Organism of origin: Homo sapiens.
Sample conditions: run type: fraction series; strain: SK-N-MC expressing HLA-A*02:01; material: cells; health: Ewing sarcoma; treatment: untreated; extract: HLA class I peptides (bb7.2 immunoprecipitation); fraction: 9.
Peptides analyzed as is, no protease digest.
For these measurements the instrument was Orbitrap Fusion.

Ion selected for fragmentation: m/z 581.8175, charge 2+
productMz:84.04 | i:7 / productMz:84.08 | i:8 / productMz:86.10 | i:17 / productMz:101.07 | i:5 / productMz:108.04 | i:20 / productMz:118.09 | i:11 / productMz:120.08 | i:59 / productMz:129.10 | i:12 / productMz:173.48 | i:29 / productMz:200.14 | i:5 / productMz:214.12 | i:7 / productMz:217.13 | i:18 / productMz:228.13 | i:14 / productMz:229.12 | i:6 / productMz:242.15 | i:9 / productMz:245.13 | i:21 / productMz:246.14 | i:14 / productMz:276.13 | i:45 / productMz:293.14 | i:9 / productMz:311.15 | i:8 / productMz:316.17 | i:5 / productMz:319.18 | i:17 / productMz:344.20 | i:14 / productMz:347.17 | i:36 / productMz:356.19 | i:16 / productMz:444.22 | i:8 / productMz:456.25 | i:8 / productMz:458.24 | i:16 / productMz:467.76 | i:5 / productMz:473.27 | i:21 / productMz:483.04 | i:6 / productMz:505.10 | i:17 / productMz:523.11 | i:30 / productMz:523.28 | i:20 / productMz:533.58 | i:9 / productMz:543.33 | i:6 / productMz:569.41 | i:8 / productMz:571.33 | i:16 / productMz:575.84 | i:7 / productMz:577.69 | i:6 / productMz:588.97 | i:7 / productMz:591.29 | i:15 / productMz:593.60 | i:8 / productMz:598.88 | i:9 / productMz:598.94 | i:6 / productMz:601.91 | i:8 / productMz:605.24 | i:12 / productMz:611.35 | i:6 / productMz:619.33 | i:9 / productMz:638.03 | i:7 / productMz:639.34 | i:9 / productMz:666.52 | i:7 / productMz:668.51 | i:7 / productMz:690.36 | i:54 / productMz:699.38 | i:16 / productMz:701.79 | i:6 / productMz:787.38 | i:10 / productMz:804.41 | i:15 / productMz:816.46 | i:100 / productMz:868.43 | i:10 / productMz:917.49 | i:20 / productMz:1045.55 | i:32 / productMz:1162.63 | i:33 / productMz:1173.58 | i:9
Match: AGFAPFVNLQV (99%)
Modifications: none | Chemical formula: C56H83N13O14 | Precursor error: +1.9 ppm | Matched intensity: 68% | Protein's organism: Homo sapiens | Order taken from the database: A1-F3
Labelled peaks:
84.04  imm Q-NH3
86.10  imm L/I
101.07  a2
118.09  y1
120.08  imm F
214.12  internal VN
217.13  internal PF-CO
228.13  y2-H2O
229.12  y2-NH3
242.15  internal LQ
245.13  internal PF
246.14  y2
276.13  b3
316.17  internal FAP
319.18  a4
344.20  internal PFV
347.17  b4
356.19  internal NLQ
444.22  b5
456.25  y4-NH3
458.24  internal PFVN
473.27  y4
571.33  internal PFVNL
591.29  b6
690.36  b7
699.38  internal PFVNLQ
787.38  b8-NH3
804.41  b8
816.46  y7
917.49  b9
1045.55  b10
1162.63  parent